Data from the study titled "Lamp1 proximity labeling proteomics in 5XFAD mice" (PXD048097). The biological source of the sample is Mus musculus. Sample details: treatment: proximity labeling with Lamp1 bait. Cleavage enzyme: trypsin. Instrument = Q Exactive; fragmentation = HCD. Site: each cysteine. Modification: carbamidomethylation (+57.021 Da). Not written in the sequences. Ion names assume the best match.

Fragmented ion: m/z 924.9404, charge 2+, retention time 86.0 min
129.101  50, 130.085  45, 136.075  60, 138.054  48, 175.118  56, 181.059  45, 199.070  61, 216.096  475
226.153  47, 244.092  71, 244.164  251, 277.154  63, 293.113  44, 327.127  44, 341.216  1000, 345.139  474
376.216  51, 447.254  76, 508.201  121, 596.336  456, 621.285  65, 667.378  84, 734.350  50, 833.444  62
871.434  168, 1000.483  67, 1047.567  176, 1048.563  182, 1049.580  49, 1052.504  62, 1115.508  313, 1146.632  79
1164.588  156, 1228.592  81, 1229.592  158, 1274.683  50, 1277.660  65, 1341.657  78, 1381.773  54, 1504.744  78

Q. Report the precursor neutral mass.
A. Using (m/z − 1.00728) × 2, the mass is 1847.866 Da.

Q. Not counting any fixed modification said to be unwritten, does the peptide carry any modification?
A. Modified: yes (oxidation on M10).

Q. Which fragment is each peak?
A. 341.216 is y3, 216.096 is b2, 345.139 is b3, 596.336 is y6, 1115.508 is y11, 244.164 is y2, 871.434 is y9, 1164.588 is y12-CH4SO, 508.201 is b4, 667.378 is y7, 1228.592 is y12, 1504.744 is y14, 1341.657 is y13, 1000.483 is y10, 621.285 is b5, 1277.660 is y13-CH4SO, 277.154 is YL internal, 199.070 is b2-NH3, 136.075 is immonium Y, 129.101 is y1-H2O, 226.153 is y2-H2O, 130.085 is y1-NH3, 293.113 is EY internal, 327.127 is b3-H2O

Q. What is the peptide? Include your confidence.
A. SQEYLLDEGM[+15.9949]APGTPPK (99%)

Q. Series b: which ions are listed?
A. b2, b3, b4 and b5.

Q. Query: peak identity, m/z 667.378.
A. At m/z 667.378: y7, corresponding to the last 7 residues (APGTPPK), charge 1+.

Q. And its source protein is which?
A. Caskin-1 (Caskin1, Q6P9K8), residues 728 to 744.